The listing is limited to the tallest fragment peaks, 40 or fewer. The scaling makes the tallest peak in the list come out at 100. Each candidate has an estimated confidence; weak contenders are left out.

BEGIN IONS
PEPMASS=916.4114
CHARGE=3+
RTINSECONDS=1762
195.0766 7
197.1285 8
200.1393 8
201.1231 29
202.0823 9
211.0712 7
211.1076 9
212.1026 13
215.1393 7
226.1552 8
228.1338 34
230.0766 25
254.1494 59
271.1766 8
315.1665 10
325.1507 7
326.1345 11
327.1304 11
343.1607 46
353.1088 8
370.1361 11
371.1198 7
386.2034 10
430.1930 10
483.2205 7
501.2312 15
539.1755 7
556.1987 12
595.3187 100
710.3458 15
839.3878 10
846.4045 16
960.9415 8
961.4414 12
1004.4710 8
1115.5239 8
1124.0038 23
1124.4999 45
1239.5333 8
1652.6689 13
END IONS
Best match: ASINDPNDNDAFSDRYIEDGSYLR - highly likely
Modified residues: none; Chemical formula: C116H171N33O45; Theoretical neutral mass: 2746.2107 Da; Matched intensity: 80%; Bonds covered: 7 of 23; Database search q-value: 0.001; Measured neutral mass: 2746.212 Da; Order not shown by the fragments: A1-N4, P6-D8, N9-D10, A11-I17, G20-R24
Peak identities: 595.3187 y5; 710.3458 y6; 839.3878 y7; 846.4045 y14++; 960.9415 y16++; 1124.0038 y19++; 386.2034 b4; 501.2312 b5; 271.1766 y2-NH3; 254.1494 b3-H2O; 483.2205 b5-H2O; 200.1393 int(IN-CO); 201.1231 int(SI); 202.0823 int(ND-CO); 212.1026 int(PN); 228.1338 int(IN); 230.0766 int(ND); 315.1665 int(SIN); 327.1304 int(NDP); 343.1607 int(IND); 430.1930 int(SIND); 556.1987 int(PNDND); 961.4414 y16++ iso1; 1124.4999 y19++ iso1

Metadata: Digestion was done with trypsin. For these measurements the instrument was Q Exactive and fragmentation was done by HCD.